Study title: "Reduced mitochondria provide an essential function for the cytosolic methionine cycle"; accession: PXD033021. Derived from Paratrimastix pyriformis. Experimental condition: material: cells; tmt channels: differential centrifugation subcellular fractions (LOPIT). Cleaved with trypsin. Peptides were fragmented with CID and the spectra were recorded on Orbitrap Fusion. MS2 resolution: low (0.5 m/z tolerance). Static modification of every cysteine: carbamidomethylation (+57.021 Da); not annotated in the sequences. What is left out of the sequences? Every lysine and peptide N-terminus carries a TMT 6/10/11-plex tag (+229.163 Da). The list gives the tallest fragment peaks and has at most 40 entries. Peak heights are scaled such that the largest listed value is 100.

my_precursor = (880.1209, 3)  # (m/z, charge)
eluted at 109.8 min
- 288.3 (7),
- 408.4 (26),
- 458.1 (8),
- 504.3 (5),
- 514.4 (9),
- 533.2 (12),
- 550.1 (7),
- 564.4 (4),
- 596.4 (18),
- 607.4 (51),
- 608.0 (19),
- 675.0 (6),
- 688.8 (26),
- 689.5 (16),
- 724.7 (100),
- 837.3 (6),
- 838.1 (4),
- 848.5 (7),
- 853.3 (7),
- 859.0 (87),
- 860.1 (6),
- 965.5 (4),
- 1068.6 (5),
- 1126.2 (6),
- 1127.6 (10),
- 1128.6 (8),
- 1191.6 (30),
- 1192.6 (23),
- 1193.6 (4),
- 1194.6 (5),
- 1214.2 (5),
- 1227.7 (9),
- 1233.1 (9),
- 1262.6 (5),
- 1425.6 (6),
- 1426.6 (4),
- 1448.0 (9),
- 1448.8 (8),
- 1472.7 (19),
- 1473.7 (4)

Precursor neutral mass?
2637.341 Da, where the mass equals 3 times (m/z − 1.00728).

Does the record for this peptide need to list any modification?
Yes, the peptide is modified: oxidation on M14.

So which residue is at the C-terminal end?
Arginine, i.e. R.

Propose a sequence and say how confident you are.
LKDVIADYAPEQAM(ox)DDVDR
Confidence: 99%
Could also be: none found

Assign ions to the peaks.
504.3,y4
837.3,y7
965.5,y8
1191.6,y10
596.4,y10++
1262.6,y11
1425.6,y12
408.4,b3++
458.1,b4++
514.4,b5++
550.1,b6++
607.4,b7++
688.8,b8++
1448.0,b9
724.7,b9++
1233.1,b18++
1192.6,y10 isotope
1426.6,y12 isotope
1448.8,b9 isotope

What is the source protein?
Uncharacterized protein (PAPYR_10844, A0ABQ8U513), residues 124 to 142.

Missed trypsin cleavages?
1; cleavage was missed after K2.